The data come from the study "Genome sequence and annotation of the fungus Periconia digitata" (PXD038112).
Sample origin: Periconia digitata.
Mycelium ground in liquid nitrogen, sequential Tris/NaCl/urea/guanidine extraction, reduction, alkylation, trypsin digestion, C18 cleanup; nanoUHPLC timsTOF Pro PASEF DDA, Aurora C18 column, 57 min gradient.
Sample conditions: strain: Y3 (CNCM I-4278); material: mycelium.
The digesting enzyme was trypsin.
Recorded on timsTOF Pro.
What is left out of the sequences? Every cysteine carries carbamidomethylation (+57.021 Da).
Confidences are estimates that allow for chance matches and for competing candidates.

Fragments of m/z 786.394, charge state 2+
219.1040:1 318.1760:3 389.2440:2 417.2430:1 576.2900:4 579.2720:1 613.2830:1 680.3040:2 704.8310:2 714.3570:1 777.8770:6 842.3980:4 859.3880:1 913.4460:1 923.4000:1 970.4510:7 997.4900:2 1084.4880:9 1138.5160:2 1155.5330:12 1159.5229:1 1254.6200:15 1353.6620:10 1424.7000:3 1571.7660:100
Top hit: FAVVANGAEHNDLSK (secure)
Modified residues: none; Monoisotopic mass: 1570.7740 Da; Explained intensity: 94%; Backbone bonds with an ion: 10 of 14; Protein: Cytochrome b-c1 complex subunit 2, mitochondrial (PDIGIT_LOCUS4020, A0A9W4U9T1); Residues: 218-232; Cleavage: one end was not made by the enzyme; Order taken from the database: E9-H10, N11-D12, L13-K15
Fragment ions:
1571.7660: parent
1254.6200: y12
1155.5330: y11
1353.6620: y13
1084.4880: y10
970.4510: y9
777.8770: parent-17^2
842.3980: y7
576.2900: y5
318.1760: b3
1424.7000: y14
704.8310: b14-17^2
1138.5160: y11-17
417.2430: b4
913.4460: y8
613.2830: b12^2